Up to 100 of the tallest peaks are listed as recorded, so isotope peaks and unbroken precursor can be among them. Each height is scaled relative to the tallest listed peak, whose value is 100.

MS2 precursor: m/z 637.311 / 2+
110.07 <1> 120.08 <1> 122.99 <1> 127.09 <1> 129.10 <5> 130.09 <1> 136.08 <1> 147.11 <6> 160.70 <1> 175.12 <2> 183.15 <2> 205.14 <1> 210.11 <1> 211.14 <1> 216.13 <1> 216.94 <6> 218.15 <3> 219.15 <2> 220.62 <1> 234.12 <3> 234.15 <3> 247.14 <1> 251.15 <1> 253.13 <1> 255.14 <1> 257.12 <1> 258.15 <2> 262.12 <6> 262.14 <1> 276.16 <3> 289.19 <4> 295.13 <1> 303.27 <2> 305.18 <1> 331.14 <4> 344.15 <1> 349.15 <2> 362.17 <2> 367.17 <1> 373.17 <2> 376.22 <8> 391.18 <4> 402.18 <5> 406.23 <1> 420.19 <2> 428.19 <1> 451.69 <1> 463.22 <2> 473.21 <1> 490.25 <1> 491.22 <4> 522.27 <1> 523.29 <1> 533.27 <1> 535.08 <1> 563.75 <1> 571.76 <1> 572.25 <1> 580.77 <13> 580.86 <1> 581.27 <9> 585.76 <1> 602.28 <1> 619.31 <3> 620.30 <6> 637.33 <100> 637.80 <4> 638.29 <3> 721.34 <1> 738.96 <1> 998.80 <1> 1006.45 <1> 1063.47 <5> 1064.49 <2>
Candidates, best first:
1. LPGGNNSNNTASK	confident, 99%
Molecular formula: C50H84N18O21; Theoretical neutral mass: 1272.6058 Da; Share of listed intensity explained: 20%; Bond coverage: 8 of 12; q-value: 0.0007; From protein: Catenin delta-2 (CTNND2, Q9UQB3); Protein positions: 941-953; Order not shown by the fragments: G4-N6, S7-N9
Annotated peaks: 580.77: y12²⁺ | 581.27: y12²⁺ isotope | 147.11: y1 | 1063.47: y11 | 129.10: y1-H2O | 234.15: y2 | 183.15: a2 | 572.25: y12-NH3²⁺ | 305.18: y3 | 721.34: y7 | 216.13: y2-H2O | 1006.45: y10 | 571.76: y12-H2O²⁺ | 211.14: b2 | 406.23: y4 | 130.09: y1-NH3

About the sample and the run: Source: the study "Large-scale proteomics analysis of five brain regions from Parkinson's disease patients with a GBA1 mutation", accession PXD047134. Biological source: Homo sapiens. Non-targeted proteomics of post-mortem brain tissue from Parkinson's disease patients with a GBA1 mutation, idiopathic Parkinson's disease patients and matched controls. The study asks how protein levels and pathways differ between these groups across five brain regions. Tissue lysed in 5% SDS, S-Trap digestion with trypsin, nanoUPLC C18 (T3 HSS) 150 min gradient, Q Exactive HFX, data-dependent acquisition Top20. The proteins had been digested by trypsin. The method of fragmentation was HCD.